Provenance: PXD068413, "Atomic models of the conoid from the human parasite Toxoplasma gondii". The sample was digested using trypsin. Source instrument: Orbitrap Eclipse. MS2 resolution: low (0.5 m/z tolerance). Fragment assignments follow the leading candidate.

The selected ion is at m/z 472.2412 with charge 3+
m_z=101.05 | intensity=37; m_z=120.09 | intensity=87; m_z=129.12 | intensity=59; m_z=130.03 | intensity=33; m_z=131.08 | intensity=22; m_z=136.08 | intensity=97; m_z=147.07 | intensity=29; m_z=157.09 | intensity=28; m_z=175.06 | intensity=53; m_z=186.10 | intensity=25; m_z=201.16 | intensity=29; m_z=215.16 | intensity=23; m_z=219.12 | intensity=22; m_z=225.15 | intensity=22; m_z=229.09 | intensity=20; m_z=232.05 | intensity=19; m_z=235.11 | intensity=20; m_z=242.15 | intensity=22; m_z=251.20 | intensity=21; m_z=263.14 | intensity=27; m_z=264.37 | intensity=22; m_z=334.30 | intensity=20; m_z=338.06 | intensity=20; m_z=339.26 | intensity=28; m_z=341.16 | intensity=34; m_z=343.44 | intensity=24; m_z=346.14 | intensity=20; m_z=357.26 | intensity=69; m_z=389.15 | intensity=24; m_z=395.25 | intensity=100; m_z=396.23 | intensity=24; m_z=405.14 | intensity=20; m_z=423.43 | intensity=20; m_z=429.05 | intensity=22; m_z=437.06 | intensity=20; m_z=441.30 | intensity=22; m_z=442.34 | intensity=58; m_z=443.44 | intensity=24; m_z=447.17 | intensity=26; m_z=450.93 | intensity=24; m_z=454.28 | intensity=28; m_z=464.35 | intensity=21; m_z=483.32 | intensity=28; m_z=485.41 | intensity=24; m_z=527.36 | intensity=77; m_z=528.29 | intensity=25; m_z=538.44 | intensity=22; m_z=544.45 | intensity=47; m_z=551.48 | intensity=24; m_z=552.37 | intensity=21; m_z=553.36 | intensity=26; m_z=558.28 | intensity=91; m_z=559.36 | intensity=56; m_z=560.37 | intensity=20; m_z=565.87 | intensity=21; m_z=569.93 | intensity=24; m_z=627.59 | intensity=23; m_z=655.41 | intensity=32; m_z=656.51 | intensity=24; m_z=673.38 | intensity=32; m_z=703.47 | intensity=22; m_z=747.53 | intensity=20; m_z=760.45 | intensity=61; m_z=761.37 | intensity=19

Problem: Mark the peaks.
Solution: 175.06 y1+, 395.25 y3+, 558.28 y4+, 673.38 y5+, 760.45 y6+, 357.26 b3+, 527.36 b5+, 655.41 b6+, 339.26 b3-H2O+, 129.12 a1+, 136.08 imm(Y), 396.23 y3+ iso1, 528.29 b5+ iso1, 761.37 y6+ iso1

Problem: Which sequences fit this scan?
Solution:
- RISIGQSDYGYR 0.99